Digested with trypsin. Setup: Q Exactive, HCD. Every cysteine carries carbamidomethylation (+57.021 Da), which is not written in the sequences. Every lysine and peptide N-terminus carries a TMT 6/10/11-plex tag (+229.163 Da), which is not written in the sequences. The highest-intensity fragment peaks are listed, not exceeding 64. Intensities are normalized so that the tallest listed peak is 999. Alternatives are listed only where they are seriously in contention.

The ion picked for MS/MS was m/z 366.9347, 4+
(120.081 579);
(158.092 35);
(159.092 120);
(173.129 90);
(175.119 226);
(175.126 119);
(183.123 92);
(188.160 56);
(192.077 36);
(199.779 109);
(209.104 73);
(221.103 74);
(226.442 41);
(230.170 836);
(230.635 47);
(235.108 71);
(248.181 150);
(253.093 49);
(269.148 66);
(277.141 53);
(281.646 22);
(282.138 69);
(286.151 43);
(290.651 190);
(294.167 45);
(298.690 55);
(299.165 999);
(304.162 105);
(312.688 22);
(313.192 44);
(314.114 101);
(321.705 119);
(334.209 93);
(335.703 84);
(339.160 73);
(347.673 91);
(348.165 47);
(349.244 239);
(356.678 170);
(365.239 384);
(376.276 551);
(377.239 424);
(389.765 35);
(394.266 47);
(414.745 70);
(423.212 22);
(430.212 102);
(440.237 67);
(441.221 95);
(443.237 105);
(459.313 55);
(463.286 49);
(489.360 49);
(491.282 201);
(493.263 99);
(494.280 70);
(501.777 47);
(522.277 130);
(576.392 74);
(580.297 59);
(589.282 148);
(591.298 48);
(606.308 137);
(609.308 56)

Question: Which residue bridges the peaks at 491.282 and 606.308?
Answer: A difference of 115.026 is observed; it matches aspartate (D), residue mass 115.027.

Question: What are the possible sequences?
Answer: FNDFDHRER [99%]

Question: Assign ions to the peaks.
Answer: 120.081 is immonium F, 158.092 is y1-NH3, 175.119 is y1, 199.779 is y4^3+, 230.170 is whole tag, 230.635 is y3^2+, 253.093 is int DH, 286.151 is y2-H2O, 290.651 is y4-NH3^2+, 294.167 is int HR, 299.165 is y4^2+, 304.162 is y2, 347.673 is y5-H2O^2+, 348.165 is y5-NH3^2+, 349.244 is a1, 356.678 is y5^2+, 377.239 is b1, 423.212 is int HRE, 430.212 is y6^2+, 443.237 is y3-NH3, 463.286 is a2, 491.282 is b2, 580.297 is y4-NH3, 589.282 is b3-NH3, 606.308 is b3

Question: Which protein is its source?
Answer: SAFB-like transcription modulator (SLTM, Q9NWH9), residues 768 to 776.

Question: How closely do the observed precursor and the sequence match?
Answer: Using the theoretical m/z of 366.9350, one obtains an error of -0.8 ppm.

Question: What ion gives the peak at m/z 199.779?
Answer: m/z 199.779 = y4^3+; the last 4 residues (HRER), charge 3+.